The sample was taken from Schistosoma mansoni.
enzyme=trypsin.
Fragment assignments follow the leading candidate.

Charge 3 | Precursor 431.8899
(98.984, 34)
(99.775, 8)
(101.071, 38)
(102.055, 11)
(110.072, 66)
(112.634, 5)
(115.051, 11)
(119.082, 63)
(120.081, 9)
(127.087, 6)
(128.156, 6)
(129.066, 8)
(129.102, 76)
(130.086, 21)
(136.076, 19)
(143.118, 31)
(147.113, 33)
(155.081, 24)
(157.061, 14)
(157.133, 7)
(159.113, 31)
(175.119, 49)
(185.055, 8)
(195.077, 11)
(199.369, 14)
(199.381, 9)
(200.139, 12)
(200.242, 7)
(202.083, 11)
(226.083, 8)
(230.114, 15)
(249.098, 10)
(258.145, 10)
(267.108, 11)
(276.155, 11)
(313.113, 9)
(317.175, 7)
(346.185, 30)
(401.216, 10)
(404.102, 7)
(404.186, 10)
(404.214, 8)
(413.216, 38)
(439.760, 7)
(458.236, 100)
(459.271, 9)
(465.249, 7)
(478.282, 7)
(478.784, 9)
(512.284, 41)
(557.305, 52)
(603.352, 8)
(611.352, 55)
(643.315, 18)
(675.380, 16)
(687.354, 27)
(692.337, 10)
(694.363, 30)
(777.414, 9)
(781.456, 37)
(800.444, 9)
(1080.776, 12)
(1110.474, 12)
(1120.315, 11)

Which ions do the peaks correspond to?
y1 +R	175.119
y3 +PE	401.216
y4 +G	458.236
y5 +V	557.305
y6 +H	694.363
b2 +TQ	230.114
imm(Q)	101.071
imm(E)	102.055
imm(H)	110.072

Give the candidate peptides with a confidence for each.
TQLEQHVGPER 99%

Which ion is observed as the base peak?
The peak at m/z 458.236 belongs to y4, i.e. the last 4 residues (GPER), charge 1+.

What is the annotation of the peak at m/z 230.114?
m/z 230.114 is identified as b2, representing the first 2 residues (TQ), charge 1+.

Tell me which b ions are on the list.
b2.